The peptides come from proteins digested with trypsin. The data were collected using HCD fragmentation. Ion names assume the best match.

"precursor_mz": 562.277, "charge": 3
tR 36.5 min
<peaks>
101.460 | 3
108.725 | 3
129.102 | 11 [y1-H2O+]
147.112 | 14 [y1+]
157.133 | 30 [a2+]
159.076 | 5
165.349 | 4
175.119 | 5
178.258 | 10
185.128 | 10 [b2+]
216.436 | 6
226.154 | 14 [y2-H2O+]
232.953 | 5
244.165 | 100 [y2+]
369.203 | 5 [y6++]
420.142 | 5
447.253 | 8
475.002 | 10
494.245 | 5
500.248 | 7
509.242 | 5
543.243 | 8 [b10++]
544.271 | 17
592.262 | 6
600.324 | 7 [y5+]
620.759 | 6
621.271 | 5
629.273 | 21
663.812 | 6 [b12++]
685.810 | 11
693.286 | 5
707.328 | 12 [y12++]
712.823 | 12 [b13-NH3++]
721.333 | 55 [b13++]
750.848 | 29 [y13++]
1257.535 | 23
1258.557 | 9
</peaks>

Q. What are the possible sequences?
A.
- ALSNSNHSHHLQDPK, probability 0.99

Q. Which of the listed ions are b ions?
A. b2, b10, b12 and b13.